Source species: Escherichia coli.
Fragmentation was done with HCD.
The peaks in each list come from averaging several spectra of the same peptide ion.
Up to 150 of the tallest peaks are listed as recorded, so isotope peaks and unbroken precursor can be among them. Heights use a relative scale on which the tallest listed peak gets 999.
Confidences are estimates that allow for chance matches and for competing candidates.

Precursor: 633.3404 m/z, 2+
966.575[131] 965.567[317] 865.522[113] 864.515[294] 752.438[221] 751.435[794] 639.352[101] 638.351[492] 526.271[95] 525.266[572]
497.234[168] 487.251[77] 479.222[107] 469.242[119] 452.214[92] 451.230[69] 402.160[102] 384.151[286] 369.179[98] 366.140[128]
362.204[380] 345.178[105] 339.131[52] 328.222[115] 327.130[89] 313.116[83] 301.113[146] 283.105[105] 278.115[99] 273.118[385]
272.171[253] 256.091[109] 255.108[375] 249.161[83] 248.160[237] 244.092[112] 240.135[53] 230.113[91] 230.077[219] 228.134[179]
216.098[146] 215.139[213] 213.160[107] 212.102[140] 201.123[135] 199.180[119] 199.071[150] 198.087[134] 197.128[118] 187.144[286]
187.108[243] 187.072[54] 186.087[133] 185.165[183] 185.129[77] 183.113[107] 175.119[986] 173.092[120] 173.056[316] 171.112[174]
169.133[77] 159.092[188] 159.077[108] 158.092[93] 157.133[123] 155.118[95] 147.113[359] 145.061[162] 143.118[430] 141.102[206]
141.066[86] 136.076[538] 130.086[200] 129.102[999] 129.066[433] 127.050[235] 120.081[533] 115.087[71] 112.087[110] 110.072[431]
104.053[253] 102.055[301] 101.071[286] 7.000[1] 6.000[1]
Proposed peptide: GN[Deamidated]GATILLYNTK (0.99)
Mods: deamidation on N2 | Bonds covered: 10 of 11
Matched peaks: 129.102 -> y1-H2O, 130.086 -> y1-NH3, 136.076 -> imm(Y), 145.061 -> a2, 147.113 -> y1, 173.056 -> b2, 212.102 -> internal GAT-H2O, 230.077 -> b3, 230.113 -> internal GAT, 244.092 -> internal N[Deamidated]GA, 248.160 -> y2, 249.161 -> y2 M+1, 273.118 -> a4, 283.105 -> b4-H2O, 301.113 -> b4, 328.222 -> internal TIL, 345.178 -> y3-NH3, 362.204 -> y3, 384.151 -> b5-H2O, 402.160 -> b5, 497.234 -> b6-H2O, 525.266 -> y4, 526.271 -> y4 M+1, 638.351 -> y5, 639.352 -> y5 M+1, 751.435 -> y6, 752.438 -> y6 M+1, 864.515 -> y7, 865.522 -> y7 M+1, 965.567 -> y8, 966.575 -> y8 M+1